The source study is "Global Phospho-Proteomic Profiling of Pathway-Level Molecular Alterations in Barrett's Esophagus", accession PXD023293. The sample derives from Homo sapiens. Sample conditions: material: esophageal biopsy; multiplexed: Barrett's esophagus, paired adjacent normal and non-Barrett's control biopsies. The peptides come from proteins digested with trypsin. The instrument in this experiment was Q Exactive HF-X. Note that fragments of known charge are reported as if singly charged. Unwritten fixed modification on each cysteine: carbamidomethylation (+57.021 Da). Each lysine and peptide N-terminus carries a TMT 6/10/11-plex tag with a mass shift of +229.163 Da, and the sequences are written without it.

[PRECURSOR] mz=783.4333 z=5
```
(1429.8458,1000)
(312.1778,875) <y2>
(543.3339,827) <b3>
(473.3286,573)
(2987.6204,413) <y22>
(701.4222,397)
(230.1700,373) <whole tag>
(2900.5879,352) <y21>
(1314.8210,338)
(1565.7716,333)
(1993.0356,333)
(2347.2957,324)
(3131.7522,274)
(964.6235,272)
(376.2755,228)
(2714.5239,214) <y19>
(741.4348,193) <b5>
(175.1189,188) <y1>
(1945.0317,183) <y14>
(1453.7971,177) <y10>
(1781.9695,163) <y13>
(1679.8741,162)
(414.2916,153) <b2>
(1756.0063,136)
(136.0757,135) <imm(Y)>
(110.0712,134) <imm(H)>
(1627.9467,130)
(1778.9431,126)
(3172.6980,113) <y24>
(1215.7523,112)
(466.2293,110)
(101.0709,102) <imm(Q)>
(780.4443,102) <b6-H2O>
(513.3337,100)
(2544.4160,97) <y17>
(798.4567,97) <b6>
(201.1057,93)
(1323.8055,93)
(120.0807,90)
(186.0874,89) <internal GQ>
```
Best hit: ALEPTGQSGEAVKELYSQLGEKLEQLDHR (near certain)
PTMs: only the fixed ones
Chemical formula: C163[13C]12H285N42[15N]3O55
Calculated mass: 3912.1201 Da
Mass error: +2.5 ppm
Backbone bonds with an ion: 13 of 28
Protein match: Negative elongation factor B (NELFB, Q8WX92)
Species: Homo sapiens
Residues the ladder does not order: A1-L2, P4-T5, G9-E10, A11-V12, K13-L15, S17-L19, G20-D27